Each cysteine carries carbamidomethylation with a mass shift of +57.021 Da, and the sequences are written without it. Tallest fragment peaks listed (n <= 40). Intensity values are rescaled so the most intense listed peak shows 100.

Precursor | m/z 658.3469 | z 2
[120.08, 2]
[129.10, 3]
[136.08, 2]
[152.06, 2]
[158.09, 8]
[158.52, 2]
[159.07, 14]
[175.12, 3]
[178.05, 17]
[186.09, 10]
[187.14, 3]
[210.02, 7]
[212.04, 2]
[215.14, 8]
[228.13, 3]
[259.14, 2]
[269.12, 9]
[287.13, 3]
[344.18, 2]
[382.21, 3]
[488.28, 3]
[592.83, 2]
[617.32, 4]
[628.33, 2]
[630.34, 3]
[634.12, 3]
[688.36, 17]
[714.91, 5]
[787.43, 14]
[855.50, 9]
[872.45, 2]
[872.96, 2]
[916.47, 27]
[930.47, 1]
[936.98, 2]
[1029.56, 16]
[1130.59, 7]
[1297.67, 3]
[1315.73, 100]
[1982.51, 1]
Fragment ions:
m/z 175.12: y1 +R
m/z 488.28: y4 +ALE
m/z 617.32: y5 +E
m/z 688.36: y6 +A
m/z 787.43: y7 +V
m/z 916.47: y8 +E
m/z 1029.56: y9 +L
m/z 1130.59: y10 +T
m/z 186.09: b2 +NA
m/z 287.13: b3 +T
m/z 628.33: b6 +LEV
m/z 269.12: b3-H2O
m/z 382.21: b4-H2O
m/z 158.09: a2
m/z 259.14: a3
m/z 344.18: int. TLE
Peptide call: NATLEVAEALER
Reliability: very high
Other possibilities: -
Formula: C55H94N16O21
Calculated mass: 1314.6779 Da
Error: +1.0 ppm
Share of listed intensity explained: 40%
Backbone bonds with an ion: 8 of 11
Protein: ATP-dependent RNA helicase DeaD (deaD, Q8XA87)
Observed mass: 1314.679 Da

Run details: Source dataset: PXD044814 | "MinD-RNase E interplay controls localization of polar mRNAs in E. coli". The biological material was derived from Escherichia coli. The sample: strain: chi1488 (minicell-producing); material: minicells (cell poles); extract: anti-GFP pull-down of MS2-GFP-bound RNA, on-bead tryptic digest. The proteins underwent trypsin digestion. Spectrometer: Q Exactive Plus. Processing: isotope clusters collapsed and converted to charge 1; other peaks left as measured.